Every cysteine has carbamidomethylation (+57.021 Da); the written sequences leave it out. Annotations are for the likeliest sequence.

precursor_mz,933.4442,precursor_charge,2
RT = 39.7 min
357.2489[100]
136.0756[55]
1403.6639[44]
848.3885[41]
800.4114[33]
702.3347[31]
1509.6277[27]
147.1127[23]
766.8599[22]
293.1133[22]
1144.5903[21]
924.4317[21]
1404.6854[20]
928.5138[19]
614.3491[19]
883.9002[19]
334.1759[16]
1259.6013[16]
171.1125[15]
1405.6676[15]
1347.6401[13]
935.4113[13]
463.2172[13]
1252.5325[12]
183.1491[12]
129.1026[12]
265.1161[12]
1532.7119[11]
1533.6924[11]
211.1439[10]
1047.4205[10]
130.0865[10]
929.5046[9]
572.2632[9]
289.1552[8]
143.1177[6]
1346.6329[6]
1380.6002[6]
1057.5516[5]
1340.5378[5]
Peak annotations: y1 (147.1127), y3 (357.2489), y6 (614.3491), y8 (800.4114), y9 (928.5138), y10 (1057.5516), y11 (1144.5903), y12 (1259.6013), y13 (1346.6329), y14 (1403.6639), y14(2+) (702.3347), y15 (1532.7119), y15(2+) (766.8599), y16(2+) (848.3885), y17(2+) (883.9002), b2 (171.1125), b3 (334.1759), b4 (463.2172), b12 (1252.5325), b14 (1380.6002), b15 (1509.6277), y1-18 (129.1026), y1-17 (130.0865), a2 (143.1177), precursor-18(2+) (924.4317), PL-28 internal (183.1491), PL internal (211.1439), YE-28 internal (265.1161), YE internal (293.1133), Imm-Y (136.0756)
Likeliest peptide: VAYEGSDSEKGEGAEPLK
Probability correct: 99%
PTMs: none | Calculated mass: 1864.8691 Da | Error: +2.6 ppm | Matched intensity: 85% | Backbone bonds with an ion: 14 of 17 | Protein match: Endonuclease III-like protein 1 (NTHL1, P78549) | Protein's organism: Homo sapiens

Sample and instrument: Sample organism: Homo sapiens. Peptides were generated by digestion with trypsin. Fragmentation was carried out by HCD.